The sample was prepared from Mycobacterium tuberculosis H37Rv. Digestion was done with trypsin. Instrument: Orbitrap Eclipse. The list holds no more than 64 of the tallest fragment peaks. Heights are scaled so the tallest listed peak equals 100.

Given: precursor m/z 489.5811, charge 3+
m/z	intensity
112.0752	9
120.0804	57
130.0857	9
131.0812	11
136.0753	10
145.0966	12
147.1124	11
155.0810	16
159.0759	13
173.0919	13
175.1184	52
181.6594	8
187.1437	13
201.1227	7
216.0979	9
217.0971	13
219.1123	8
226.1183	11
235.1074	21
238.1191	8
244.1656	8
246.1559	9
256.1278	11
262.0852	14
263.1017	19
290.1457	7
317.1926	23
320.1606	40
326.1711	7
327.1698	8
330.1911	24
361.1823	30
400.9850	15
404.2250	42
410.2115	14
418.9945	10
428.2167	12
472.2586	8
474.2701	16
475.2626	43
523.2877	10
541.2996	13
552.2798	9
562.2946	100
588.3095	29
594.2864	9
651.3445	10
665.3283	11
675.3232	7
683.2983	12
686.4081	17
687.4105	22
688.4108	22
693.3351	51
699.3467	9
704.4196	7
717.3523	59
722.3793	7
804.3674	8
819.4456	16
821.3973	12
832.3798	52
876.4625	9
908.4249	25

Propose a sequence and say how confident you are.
{"ATATTISQMSASAAR": "very high"}

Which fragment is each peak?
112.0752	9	?
120.0804	57	?
130.0857	9	?
131.0812	11	?
136.0753	10	?
145.0966	12	a2
147.1124	11	?
155.0810	16	b2-H2O
159.0759	13	?
173.0919	13	b2
175.1184	52	y1
181.6594	8	?
187.1437	13	?
201.1227	7	?
216.0979	9	?
217.0971	13	?
219.1123	8	?
226.1183	11	b3-H2O
235.1074	21	?
238.1191	8	?
244.1656	8	?
246.1559	9	y2
256.1278	11	?
262.0852	14	?
263.1017	19	?
290.1457	7	?
317.1926	23	y3
320.1606	40	?
326.1711	7	?
327.1698	8	b4-H2O
330.1911	24	?
361.1823	30	?
400.9850	15	?
404.2250	42	y4
410.2115	14	?
418.9945	10	?
428.2167	12	b5-H2O
472.2586	8	?
474.2701	16	?
475.2626	43	y5
523.2877	10	?
541.2996	13	b6-H2O
552.2798	9	?
562.2946	100	y6
588.3095	29	?
594.2864	9	?
651.3445	10	?
665.3283	11	?
675.3232	7	y7-H2O
683.2983	12	?
686.4081	17	?
687.4105	22	?
688.4108	22	?
693.3351	51	y7
699.3467	9	?
704.4196	7	?
717.3523	59	?
722.3793	7	?
804.3674	8	y8-NH3
819.4456	16	?
821.3973	12	y8
832.3798	52	?
876.4625	9	?
908.4249	25	y9

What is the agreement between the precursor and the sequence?
The computed m/z is 489.5804; the error is therefore +1.3 ppm.

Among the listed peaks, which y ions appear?
y1, y2, y3, y4, y5, y6, y7, y8 and y9.